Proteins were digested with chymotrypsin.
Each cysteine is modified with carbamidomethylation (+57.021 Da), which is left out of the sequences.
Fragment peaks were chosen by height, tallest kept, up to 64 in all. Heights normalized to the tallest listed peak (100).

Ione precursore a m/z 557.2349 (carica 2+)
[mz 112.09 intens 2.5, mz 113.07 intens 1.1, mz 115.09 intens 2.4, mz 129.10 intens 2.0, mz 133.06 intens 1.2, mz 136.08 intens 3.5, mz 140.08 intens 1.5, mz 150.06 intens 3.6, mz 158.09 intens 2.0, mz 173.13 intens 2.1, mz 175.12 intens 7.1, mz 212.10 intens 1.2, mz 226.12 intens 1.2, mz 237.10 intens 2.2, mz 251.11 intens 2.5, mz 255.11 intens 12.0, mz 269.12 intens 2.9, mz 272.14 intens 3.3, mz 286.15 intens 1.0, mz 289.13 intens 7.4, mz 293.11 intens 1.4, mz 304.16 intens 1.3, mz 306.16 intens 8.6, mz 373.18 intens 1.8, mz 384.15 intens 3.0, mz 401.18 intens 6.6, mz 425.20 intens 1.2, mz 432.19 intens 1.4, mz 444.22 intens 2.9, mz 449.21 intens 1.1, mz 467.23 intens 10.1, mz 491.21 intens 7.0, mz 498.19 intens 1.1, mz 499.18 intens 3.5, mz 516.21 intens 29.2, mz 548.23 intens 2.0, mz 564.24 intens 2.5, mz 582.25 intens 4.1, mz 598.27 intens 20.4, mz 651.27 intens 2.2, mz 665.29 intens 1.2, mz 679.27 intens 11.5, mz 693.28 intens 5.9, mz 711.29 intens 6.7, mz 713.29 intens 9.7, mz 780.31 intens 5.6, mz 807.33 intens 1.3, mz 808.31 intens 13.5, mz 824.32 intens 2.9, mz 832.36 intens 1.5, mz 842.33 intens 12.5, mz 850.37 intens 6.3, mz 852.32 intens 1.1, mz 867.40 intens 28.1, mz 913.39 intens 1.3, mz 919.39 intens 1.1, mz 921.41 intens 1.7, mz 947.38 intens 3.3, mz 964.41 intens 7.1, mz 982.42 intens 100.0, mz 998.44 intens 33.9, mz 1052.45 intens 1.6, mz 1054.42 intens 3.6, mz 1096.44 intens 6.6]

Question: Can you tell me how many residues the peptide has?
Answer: A total of 8 residues.

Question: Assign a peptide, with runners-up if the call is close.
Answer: DREDYERM
Conf.: 0.99

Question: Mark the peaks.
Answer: [(150.06, "y1+ +M"), (306.16, "y2+ +R"), (598.27, "y4+ +YE"), (713.29, "y5+ +D"), (842.33, "y6+ +E"), (998.44, "y7+ +R"), (272.14, "b2+ +DR"), (401.18, "b3+ +E"), (516.21, "b4+ +D"), (679.27, "b5+ +Y"), (808.31, "b6+ +E"), (964.41, "b7+ +R"), (289.13, "y2-NH3+"), (824.32, "y6-H2O+"), (491.21, "y7-NH3++"), (255.11, "b2-NH3+"), (384.15, "b3-NH3+"), (498.19, "b4-H2O+"), (499.18, "b4-NH3+"), (947.38, "b7-NH3+"), (373.18, "a3+"), (651.27, "a5+"), (780.31, "a6+"), (548.23, "precursor-H2O++"), (286.15, "internal-RE"), (293.11, "internal-YE"), (449.21, "internal-YER"), (564.24, "internal-REDY"), (112.09, "immonium R-NH3"), (136.08, "immonium Y")]

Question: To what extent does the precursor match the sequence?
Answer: Theoretical m/z 557.2351; mass error -0.4 ppm.

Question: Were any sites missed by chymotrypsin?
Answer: The count is 1, after Y5.

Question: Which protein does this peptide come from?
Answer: Large ribosomal subunit protein uL16 (rpl-10L, Q09533), residues 177 to 184.

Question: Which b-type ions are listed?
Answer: b2, b3, b4, b5, b6 and b7.